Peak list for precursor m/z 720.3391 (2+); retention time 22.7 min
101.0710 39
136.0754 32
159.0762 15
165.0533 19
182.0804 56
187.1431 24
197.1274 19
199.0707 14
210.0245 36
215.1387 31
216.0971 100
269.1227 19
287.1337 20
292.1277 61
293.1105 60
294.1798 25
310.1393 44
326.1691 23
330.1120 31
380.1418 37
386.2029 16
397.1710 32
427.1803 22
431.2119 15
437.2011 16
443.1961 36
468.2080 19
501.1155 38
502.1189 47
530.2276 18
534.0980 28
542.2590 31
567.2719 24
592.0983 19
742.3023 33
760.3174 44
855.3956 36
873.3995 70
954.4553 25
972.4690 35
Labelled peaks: Imm-Q (101.0710); Imm-Y (136.0754); int. AS (159.0762); y1 (182.0804); a2 (187.1431); b2-H2O (197.1274); b2 (215.1387); int. SQ (216.0971); int. ASQ-H2O (269.1227); int. ASQ (287.1337); y2-H2O (292.1277); y2-NH3 (293.1105); y2 (310.1393); b3-H2O (326.1691); int. PC[Carboxymethyl]A (330.1120); y3-NH3 (380.1418); int. VASQ (386.2029); y3 (397.1710); b4 (431.2119); int. PC[Carboxymethyl]AL (443.1961); y4 (468.2080); y5 (567.2719); b7-H2O (742.3023); b7 (760.3174); b8-H2O (855.3956); b8 (873.3995); b9-H2O (954.4553); b9 (972.4690)
Putative peptide: LTESPC[Carboxymethyl]ALVASQY
Probability correct: 99%
Modifications: carboxymethylation on C6 | Bond coverage: 8 of 12 | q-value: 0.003 | Measured neutral mass: 1438.664 Da | Cleavage: one end was not made by the enzyme | Residues the ladder does not order: L1-T2, E3-S4, P5-A7

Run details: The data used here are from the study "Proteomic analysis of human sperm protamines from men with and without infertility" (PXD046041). The sample is from Homo sapiens. Sample conditions: material: sperm; extract: acid-extracted protamines, gel bands of protamine 1 and 2. enzyme=trypsin. The mass spectrometer was Orbitrap Fusion Lumos.